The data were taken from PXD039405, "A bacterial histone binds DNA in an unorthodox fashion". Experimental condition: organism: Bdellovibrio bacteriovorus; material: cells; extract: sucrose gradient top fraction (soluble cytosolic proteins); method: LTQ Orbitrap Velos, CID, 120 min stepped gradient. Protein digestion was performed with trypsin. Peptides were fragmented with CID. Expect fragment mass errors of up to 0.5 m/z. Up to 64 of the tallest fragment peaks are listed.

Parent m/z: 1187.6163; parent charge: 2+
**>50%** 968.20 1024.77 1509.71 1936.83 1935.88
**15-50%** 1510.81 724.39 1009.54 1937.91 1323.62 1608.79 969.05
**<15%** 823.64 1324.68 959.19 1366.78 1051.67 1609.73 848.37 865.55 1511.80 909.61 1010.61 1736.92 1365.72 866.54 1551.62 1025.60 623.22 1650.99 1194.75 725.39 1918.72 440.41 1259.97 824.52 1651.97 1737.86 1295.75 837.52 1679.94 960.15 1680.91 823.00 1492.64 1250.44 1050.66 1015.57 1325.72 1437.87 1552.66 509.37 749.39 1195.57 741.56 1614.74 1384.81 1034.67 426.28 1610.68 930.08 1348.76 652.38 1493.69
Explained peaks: 968.20 y(18)++; 1024.77 y(19)++; 1509.71 y(13); 1510.81 y(13) isotope; 724.39 y(7); 1009.54 y(9); 1323.62 y(12); 1608.79 y(14); 823.64 y(8); 1324.68 y(12) isotope; 959.19 y(18)-H2O++; 1051.67 b(10); 1609.73 y(14) isotope; 848.37 b(9)-NH3; 865.55 b(9); 1010.61 y(9) isotope; 1736.92 y(16); 1365.72 b(13); 623.22 y(6); 1650.99 b(15); 1194.75 y(11); 725.39 y(7) isotope; 440.41 b(4); 824.52 y(8) isotope; 1651.97 b(15) isotope; 1737.86 y(16) isotope; 837.52 a(9); 1679.94 y(15); 1680.91 y(15) isotope; 1492.64 y(13)-NH3; 1015.57 y(19)-H2O++; 749.39 b(8)-NH3; 1195.57 y(11) isotope; 1034.67 b(10)-NH3; 1348.76 b(13)-NH3; 1493.69 y(13)-NH3 isotope
Potential peptides:
#1 NVILPTGAVWENAWVTNSAGFK: high
Elemental formula: C110H164N28O31 | Monoisotopic mass: 2373.2117 Da | Error: +2.7 ppm | Share of listed intensity explained: 67% | Bond coverage: 12 of 21 | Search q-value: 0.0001 | From protein: Putative extracellular serine protease (Bd0376, Q6MQT4) | Residues: 391-412 | Taxon: Bdellovibrio bacteriovorus | Measured neutral mass: 2373.218 Da